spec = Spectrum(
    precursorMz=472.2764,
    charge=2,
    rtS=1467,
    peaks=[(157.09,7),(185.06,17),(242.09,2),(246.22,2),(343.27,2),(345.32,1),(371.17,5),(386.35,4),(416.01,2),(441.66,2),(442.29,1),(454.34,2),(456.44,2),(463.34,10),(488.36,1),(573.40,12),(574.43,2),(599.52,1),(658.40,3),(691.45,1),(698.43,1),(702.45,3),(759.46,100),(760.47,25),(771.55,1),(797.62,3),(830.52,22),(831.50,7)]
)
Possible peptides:
#1 IAGEVEVVK, 99%
Calculated monoisotopic mass: 942.5386 Da | Precursor mass error: -0.4 ppm | Bond coverage: 7 of 8 | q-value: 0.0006 | Measured neutral mass: 942.538 Da | Order taken from the database: V5-E6
Fragment ions: y2 (246.22); y3 (345.32); y5 (573.40); y6 (702.45); y7 (759.46); y8 (830.52); b2 (185.06); b4 (371.17); b7 (698.43); b8 (797.62); y4-H2O (456.44); a2 (157.09); prec-H2O++ (463.34); y5 iso1 (574.43); y7 iso1 (760.47); y8 iso1 (831.50)

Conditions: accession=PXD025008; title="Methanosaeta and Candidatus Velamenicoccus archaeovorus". Sample conditions: run type: fraction series; organism: Methanosaeta and Candidatus Velamenicoccus archaeovorus (enrichment culture); material: cells; medium: methanogenic medium with limonene as carbon source; fraction: gel slice 10. Cleavage enzyme: trypsin. MS/MS on LTQ Orbitrap Velos, fragmentation by CID. Fragments were measured at unit resolution, so match them within 0.5 m/z.